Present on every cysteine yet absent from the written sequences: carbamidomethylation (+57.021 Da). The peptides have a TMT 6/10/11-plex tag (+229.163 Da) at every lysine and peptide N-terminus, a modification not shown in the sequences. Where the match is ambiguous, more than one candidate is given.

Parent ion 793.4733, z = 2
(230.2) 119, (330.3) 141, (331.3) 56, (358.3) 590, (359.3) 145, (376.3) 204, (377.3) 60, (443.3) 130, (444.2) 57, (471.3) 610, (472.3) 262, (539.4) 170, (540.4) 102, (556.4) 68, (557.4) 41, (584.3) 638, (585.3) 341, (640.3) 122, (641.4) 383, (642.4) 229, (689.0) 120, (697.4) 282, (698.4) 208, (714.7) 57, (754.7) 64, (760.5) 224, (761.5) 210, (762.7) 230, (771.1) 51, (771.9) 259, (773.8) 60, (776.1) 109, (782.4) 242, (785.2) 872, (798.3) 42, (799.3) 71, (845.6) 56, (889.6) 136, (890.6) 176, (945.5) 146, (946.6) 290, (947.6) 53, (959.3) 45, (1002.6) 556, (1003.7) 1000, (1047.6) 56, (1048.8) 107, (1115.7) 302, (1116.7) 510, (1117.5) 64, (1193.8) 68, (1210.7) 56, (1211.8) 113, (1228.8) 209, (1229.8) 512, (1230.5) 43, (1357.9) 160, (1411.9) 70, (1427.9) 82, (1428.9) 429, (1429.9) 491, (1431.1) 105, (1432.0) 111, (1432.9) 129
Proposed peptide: QLLGFTGTYK (firm)
Formula: C69[13C]8H122N14[15N]2O19
Precursor error: +2.5 ppm
Share of listed intensity explained: 43%
Cleavages seen: 9 of 9
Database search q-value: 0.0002
Neutral mass: 1584.932 Da
Residues the ladder does not order: none
Fragment annotation:
(230.2) 119 n/a, (330.3) 141 a1, (331.3) 56 n/a, (358.3) 590 b1, (359.3) 145 n/a, (376.3) 204 y1, (377.3) 60 y1 13C, (443.3) 130 a2, (444.2) 57 n/a, (471.3) 610 b2, (472.3) 262 b2 13C, (539.4) 170 y2, (540.4) 102 n/a, (556.4) 68 a3, (557.4) 41 n/a, (584.3) 638 b3, (585.3) 341 n/a, (640.3) 122 y3, (641.4) 383 b4, (642.4) 229 n/a, (689.0) 120 n/a, (697.4) 282 y4, (698.4) 208 n/a, (714.7) 57 n/a, (754.7) 64 n/a, (760.5) 224 a5, (761.5) 210 n/a, (762.7) 230 n/a, (771.1) 51 n/a, (771.9) 259 n/a, (773.8) 60 n/a, (776.1) 109 n/a, (782.4) 242 n/a, (785.2) 872 n/a, (798.3) 42 y5, (799.3) 71 n/a, (845.6) 56 n/a, (889.6) 136 b6, (890.6) 176 n/a, (945.5) 146 y6, (946.6) 290 b7, (947.6) 53 b7 13C, (959.3) 45 n/a, (1002.6) 556 y7, (1003.7) 1000 n/a, (1047.6) 56 b8, (1048.8) 107 n/a, (1115.7) 302 y8, (1116.7) 510 n/a, (1117.5) 64 n/a, (1193.8) 68 b9-17, (1210.7) 56 n/a, (1211.8) 113 y9-17, (1228.8) 209 y9, (1229.8) 512 n/a, (1230.5) 43 n/a, (1357.9) 160 n/a, (1411.9) 70 n/a, (1427.9) 82 n/a, (1428.9) 429 n/a, (1429.9) 491 n/a, (1431.1) 105 n/a, (1432.0) 111 n/a, (1432.9) 129 n/a

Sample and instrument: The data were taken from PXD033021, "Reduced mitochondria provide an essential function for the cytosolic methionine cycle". The biological material was derived from Paratrimastix pyriformis. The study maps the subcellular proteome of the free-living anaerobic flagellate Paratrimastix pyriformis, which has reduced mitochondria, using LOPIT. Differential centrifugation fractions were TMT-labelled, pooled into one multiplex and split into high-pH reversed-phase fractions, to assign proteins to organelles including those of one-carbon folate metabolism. Conditions of this sample: material: cells; tmt channels: differential centrifugation subcellular fractions (LOPIT). Enzymatic digestion was performed using trypsin. Setup: Orbitrap Fusion, CID. Fragments were measured at unit resolution, so match them within 0.5 m/z.